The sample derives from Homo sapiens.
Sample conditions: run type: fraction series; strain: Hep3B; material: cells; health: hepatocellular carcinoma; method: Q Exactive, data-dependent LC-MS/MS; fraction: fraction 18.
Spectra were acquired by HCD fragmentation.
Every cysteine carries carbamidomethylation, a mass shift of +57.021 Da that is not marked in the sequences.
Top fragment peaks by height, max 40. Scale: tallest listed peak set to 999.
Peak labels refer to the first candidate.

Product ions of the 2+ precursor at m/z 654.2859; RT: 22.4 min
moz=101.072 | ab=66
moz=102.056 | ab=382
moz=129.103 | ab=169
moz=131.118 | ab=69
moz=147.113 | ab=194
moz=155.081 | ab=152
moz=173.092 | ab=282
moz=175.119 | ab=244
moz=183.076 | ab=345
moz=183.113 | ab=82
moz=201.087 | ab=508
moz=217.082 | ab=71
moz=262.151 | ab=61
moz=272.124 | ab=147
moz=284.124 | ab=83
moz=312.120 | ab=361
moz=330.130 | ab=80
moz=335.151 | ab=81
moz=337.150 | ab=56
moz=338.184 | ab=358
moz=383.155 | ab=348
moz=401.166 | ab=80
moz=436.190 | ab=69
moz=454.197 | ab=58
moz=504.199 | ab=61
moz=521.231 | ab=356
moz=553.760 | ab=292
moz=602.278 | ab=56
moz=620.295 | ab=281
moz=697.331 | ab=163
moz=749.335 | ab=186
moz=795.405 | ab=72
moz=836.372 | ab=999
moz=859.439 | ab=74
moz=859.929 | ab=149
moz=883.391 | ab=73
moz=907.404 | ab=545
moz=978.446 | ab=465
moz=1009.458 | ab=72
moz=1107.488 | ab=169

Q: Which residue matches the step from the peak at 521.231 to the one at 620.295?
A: Gap 99.064: valine (V), residue mass 99.068.

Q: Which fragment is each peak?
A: y1 +R at 175.119 | y2 +C at 335.151 | y3 +W at 521.231 | y4 +V at 620.295 | y5 +E at 749.335 | y6 +S at 836.372 | y7 +A at 907.404 | y8 +A at 978.446 | y9 +E at 1107.488 | b2 +EA at 201.087 | b3 +E at 330.130 | b4 +A at 401.166 | y3-NH3 at 504.199 | b2-H2O at 183.076 | b3-H2O at 312.120 | b4-H2O at 383.155 | b5-H2O at 454.197 | a1 at 102.056 | a2 at 173.092 | int. SE at 217.082 | int. AEA at 272.124

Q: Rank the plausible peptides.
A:
* EAEAASEVWCR (confidence 99%)